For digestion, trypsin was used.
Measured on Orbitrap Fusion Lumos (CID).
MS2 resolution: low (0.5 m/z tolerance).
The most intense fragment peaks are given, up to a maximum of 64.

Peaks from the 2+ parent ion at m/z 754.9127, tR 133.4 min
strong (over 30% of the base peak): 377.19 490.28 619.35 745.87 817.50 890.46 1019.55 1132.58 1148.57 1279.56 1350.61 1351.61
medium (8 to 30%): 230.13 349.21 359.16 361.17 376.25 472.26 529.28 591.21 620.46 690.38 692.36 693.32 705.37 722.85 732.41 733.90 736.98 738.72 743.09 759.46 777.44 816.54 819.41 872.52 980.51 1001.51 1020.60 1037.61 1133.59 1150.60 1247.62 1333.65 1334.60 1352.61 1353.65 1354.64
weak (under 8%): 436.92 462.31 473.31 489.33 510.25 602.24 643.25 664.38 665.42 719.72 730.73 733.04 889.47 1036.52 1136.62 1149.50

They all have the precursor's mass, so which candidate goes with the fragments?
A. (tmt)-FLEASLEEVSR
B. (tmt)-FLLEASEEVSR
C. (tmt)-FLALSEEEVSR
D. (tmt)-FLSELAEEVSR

Candidate A: (tmt)-FLEASLEEVSR.

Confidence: firm
Annotated peaks: 349.21 a1; 361.17 y3; 377.19 b1; 462.31 a2; 472.26 b2-H2O or y4-H2O; 490.28 y4 or b2; 510.25 y9^2; 591.21 a3; 602.24 y5-NH3; 619.35 b3 or y5; 690.38 b4; 732.41 y6; 745.87 p-H2O^2; 759.46 b5-H2O; 777.44 b5; 819.41 y7; 872.52 b6-H2O; 890.46 y8; 1001.51 b7-H2O or y9-H2O; 1019.55 y9 or b7; 1132.58 y10; 1133.59 y10 13C; 1148.57 b8; 1149.50 b8 13C; 1247.62 b9; 1334.60 b10